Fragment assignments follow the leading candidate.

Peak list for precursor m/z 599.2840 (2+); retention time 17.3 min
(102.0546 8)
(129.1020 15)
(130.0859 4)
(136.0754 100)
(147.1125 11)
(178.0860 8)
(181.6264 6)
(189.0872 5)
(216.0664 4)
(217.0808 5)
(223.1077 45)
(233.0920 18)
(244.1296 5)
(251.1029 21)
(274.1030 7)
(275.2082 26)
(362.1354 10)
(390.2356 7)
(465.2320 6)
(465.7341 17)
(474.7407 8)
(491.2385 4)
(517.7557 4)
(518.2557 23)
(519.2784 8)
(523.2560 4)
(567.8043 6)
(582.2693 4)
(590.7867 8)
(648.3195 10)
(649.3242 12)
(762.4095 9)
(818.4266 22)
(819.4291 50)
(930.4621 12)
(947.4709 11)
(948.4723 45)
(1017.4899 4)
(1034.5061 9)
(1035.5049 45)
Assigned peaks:
ion	m/z
y1 +K	147.1125
y2 +K	275.2082
y3 +D	390.2356
y4 +E	519.2784
y5 +E	648.3195
y7 +GL	818.4266
y8 +E	947.4709
y9 +S	1034.5061
y9++	517.7557
b2 +YS	251.1029
y1-H2O	129.1020
y1-NH3	130.0859
y8-H2O++	465.2320
b2-H2O	233.0920
b3-H2O	362.1354
a2	223.1077
int(SE-CO)	189.0872
int(SE)	217.0808
int(DK)	244.1296
int(SEG)	274.1030
immonium E	102.0546
immonium Y	136.0754
Best candidate: YSEGLEEDKK, very strong
Molecular formula: C51H80N12O21
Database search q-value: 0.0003
Protein match: Small ribosomal subunit protein uS3c (rps3, P56798)
Residues: 29-38
Protein's organism: Arabidopsis thaliana
Observed mass: 1196.553 Da

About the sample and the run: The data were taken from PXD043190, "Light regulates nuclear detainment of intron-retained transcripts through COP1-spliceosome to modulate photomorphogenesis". Biological source: Arabidopsis thaliana. Sample conditions: genotype: DCS3 overexpression (HA tag); treatment: immunoprecipitation bait DCS3 (HA tag). Digestion of the proteins employed trypsin. Precursors were fragmented using HCD; instrument: Orbitrap Fusion.